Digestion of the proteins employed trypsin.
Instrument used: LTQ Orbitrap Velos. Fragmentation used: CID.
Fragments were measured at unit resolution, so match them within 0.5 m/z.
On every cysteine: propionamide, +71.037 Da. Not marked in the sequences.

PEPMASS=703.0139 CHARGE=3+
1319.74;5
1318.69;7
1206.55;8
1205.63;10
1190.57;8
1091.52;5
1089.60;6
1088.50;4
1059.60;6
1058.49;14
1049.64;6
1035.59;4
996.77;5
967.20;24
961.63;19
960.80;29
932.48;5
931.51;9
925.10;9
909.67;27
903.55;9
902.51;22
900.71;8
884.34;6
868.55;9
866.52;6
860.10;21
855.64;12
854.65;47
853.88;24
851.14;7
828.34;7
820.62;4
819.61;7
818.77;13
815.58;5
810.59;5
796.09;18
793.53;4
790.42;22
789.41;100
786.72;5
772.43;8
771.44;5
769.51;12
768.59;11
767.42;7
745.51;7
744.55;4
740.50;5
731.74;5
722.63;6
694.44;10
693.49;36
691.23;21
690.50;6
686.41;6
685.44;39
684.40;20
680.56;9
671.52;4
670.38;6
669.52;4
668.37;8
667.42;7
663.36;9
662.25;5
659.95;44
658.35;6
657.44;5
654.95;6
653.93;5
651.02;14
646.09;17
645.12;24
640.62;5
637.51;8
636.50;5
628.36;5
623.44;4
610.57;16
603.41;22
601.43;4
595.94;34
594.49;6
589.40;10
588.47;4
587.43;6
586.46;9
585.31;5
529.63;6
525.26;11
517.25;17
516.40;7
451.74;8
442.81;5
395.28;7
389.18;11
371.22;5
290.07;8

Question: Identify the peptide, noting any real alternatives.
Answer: VKIEDAGDTEFLSGQQVDR (0.99)

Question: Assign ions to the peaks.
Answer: 290.07 (y2), 371.22 (y3-H2O), 389.18 (y3), 451.74 (y8(2+)), 517.25 (y4), 525.26 (y9(2+)), 585.31 (b5), 603.41 (b11(2+)), 651.02 (b12-H2O(2+)), 659.95 (b12(2+)), 684.40 (y6-H2O), 771.44 (y7-H2O), 789.41 (y7), 790.42 (y7 isotope), 796.09 (b15(2+)), 828.34 (b8), 860.10 (b16(2+)), 902.51 (y8), 903.55 (y8 isotope), 909.67 (b17(2+)), 931.51 (y17-H2O(2+)), 967.20 (b18(2+)), 1049.64 (y9), 1058.49 (b10), 1059.60 (b10 isotope), 1205.63 (b11), 1206.55 (b11 isotope), 1318.69 (b12), 1319.74 (b12 isotope)

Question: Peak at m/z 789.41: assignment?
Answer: Peak m/z 789.41 -> y7: the last 7 residues (SGQQVDR), charge 1+.